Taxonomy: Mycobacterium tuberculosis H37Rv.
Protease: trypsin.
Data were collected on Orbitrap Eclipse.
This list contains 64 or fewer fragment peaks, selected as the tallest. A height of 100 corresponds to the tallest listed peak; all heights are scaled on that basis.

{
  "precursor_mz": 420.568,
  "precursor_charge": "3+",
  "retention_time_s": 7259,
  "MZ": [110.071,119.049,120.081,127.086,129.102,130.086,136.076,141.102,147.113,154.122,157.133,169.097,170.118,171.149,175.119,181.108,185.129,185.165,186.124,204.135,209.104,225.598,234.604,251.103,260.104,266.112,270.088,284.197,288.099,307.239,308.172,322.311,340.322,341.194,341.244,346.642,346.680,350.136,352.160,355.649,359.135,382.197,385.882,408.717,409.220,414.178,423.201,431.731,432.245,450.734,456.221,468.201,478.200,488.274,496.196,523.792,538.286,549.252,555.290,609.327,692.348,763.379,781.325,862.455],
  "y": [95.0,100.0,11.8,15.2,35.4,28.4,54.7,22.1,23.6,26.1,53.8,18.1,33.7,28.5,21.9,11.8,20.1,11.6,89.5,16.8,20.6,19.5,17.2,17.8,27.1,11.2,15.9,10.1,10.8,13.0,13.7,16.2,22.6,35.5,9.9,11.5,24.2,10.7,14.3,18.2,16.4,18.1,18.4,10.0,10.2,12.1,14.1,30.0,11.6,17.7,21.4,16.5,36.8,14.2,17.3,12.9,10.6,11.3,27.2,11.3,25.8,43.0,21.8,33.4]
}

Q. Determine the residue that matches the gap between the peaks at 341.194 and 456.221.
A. The two peaks differ by 115.027; this matches aspartate (D), residue mass 115.027.

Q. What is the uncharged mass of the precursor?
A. It comes to 1258.682 Da, via (m/z − 1.00728) × 3.

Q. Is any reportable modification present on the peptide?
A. Negative.

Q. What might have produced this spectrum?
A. NVAIVAHVDHGK, 99%

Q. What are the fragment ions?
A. H immonium 110.071, y1-H2O 129.102, y1-NH3 130.086, y1 147.113, a2 186.124, y2 204.135, int. VAI 284.197, int. VAH 308.172, y3 341.194, y6++ 346.680, int. HVD 352.160, y7++ 382.197, int. AHVD 423.201, y8++ 431.731, y4 456.221, y9++ 488.274, y10++ 523.792, y5 555.290, y6 692.348, y7 763.379, y8 862.455